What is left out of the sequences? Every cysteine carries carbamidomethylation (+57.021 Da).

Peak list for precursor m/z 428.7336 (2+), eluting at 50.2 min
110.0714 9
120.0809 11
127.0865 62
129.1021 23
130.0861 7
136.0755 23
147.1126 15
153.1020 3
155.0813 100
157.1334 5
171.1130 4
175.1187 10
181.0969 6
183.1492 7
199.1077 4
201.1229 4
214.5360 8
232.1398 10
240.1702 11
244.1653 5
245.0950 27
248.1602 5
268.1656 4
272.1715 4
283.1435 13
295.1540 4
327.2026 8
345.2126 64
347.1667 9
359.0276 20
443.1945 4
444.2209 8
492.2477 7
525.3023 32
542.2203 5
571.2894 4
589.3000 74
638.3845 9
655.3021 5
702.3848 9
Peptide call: GPIPM(ox)PTK
Estimated probability: 0.99
Formula: C38H65N9O11S
Mass error: +0.3 ppm
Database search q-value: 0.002
Order taken from the database: G1-P2
Peak identities: a2 at 127.0865, y1-18 at 129.1021, y1-17 at 130.0861, y1 at 147.1126, b2 at 155.0813, int PT-28 at 171.1130, int PT-18 at 181.0969, int PT at 199.1077, a3 at 240.1702, int PM(ox) at 245.0950, y2 at 248.1602, b3 at 268.1656, y5^2+ at 295.1540, y3-18 at 327.2026, y3 at 345.2126, int PM(ox)PT at 443.1945, y4 at 492.2477, y5-64 at 525.3023, y5-18 at 571.2894, y5 at 589.3000, y6-64 at 638.3845, y6 at 702.3848

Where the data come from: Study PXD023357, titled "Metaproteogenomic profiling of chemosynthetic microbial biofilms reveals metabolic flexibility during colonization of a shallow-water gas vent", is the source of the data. Sample conditions: organism: microbial mat metagenome (Epsilon- and Gammaproteobacteria); material: filamentous microbial biofilm; setting: shallow-water marine gas vent, about 3 m depth; extract: total protein, Laemmli buffer and urea, in-gel trypsin digest; method: label-free nanoLC-MS/MS, C18, Q Exactive HF, data-dependent acquisition. The digestion used trypsin.